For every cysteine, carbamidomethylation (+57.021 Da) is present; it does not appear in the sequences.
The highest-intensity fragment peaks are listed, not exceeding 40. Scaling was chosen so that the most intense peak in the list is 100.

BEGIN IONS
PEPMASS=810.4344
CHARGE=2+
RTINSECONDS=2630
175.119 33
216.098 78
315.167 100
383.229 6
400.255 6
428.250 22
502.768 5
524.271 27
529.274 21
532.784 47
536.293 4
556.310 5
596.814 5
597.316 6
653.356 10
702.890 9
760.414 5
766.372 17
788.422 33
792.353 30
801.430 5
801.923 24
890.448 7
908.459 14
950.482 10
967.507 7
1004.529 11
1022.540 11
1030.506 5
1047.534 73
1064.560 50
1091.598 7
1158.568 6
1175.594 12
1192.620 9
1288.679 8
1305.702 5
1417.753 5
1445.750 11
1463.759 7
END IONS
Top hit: TNVLQPPANRPQER
Probability correct: 99%
Other contenders: n/a
Modifications: none
Explained intensity: 80%
Backbone bonds with an ion: 7 of 13
From protein: Transforming growth factor-beta-induced protein ig-h3 (TGFBI, Q15582)
Order taken from the database: T1-N2, P7-R10, P11-E13
Fragment assignments:
315.167 → b3
216.098 → b2
1047.534 → y9-NH3
1064.560 → y9
532.784 → y9++
175.119 → y1
524.271 → y9-NH3++
801.923 → p-NH3++
428.250 → b4
529.274 → y4
1175.594 → y10-NH3
1445.750 → b13
950.482 → y8-NH3
653.356 → b6
702.890 → y12++
1192.620 → y10
1288.679 → y11-NH3
967.507 → y8
1091.598 → b10
400.255 → a4
597.316 → y10++ iso1
1417.753 → a13
801.430 → p-H2O++
556.310 → b5
596.814 → y10++
1305.702 → y11
536.293 → int(PPANR)

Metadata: This one is from Homo sapiens. Experimental condition: clinical group: histologically normal; time: fetal; material: placenta; extract: basic reversed-phase peptide fractionation; method: basic reversed-phase fractionation, LTQ Orbitrap Elite; fraction: 15. Spectra were acquired by HCD fragmentation.